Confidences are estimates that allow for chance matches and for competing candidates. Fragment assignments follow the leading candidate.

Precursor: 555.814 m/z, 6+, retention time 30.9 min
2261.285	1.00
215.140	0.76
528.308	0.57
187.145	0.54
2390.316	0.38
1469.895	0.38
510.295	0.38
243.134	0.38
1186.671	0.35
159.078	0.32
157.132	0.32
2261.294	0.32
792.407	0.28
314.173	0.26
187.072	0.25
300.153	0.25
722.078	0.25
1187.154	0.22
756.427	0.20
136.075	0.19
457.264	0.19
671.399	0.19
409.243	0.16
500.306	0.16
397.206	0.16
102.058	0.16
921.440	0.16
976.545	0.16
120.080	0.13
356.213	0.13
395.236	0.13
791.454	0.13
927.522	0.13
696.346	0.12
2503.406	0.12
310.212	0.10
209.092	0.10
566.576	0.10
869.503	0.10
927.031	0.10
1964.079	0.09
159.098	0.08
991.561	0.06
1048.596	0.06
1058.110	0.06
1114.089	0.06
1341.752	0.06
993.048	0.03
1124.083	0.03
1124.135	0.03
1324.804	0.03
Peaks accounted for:
imm(Y): 136.075
internal DA-CO: 159.078
internal DA: 187.072
a2: 187.145
b2: 215.140
internal LE: 243.134
internal AID: 300.153
b3-H2O: 310.212
internal LEA: 314.173
y3: 409.243
b4: 457.264
a5: 500.306
b5-H2O: 510.295
b5: 528.308
y11++: 671.399
y18+++: 722.078
b7: 756.427
y20-H2O++: 1186.671
y20-NH3++: 1187.154
y12: 1469.895
y19: 2261.285
y20: 2390.316
y21: 2503.406
Sequence: TLLEAIDAIEPPQRPTDKPLRLPLQDVYK
Reliability: probable, 90%
Modifications: none
Molecular formula: C151H249N39O45
Matched intensity: 70%
Bonds covered: 11 of 28
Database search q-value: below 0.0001

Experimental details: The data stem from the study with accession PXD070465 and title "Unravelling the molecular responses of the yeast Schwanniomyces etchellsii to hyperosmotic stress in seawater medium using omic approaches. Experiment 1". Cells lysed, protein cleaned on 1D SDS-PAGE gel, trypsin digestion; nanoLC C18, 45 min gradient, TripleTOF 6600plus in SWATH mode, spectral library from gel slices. The sample: organism: Schwanniomyces etchellsii; strain: CECT 11406; material: yeast cells. Digestion was done with trypsin. The mass spectrometer was TripleTOF 6600+.